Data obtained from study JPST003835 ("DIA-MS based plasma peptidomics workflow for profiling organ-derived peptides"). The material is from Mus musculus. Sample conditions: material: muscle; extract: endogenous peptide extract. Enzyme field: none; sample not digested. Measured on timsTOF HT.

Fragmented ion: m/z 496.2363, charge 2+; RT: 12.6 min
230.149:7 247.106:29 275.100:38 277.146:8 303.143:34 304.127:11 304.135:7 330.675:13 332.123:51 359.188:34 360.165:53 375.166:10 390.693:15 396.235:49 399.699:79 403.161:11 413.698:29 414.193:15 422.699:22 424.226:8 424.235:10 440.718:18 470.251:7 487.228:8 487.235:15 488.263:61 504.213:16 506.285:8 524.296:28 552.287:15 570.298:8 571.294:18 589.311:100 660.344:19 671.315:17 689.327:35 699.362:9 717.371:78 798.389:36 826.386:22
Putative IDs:
  [-17.0265]-QYGATKGHF [near certain, 99%]
Elemental formula: C46H62N12O13 | Calculated monoisotopic mass: 990.4559 Da | Mass error: +2.1 ppm | Matched intensity: 73% | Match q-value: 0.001 | Order not fixed by the main ion series: none
Peaks accounted for:
589.311 → y5+
717.371 → y7+
488.263 → y4+
360.165 → y3+
332.123 → b3+
275.100 → b2+
798.389 → a8+
689.327 → b7+
359.188 → y7++
303.143 → y2+
247.106 → a2+
413.698 → b8++
826.386 → b8+
660.344 → y6+
440.718 → y8++
571.294 → y5-H2O+
671.315 → b7-H2O+
504.213 → b5+
330.675 → y6++
403.161 → b4+
304.127 → a3+
375.166 → a4+
699.362 → y7-H2O+
487.228 → p-H2O++
470.251 → y4-H2O+
230.149 → int TK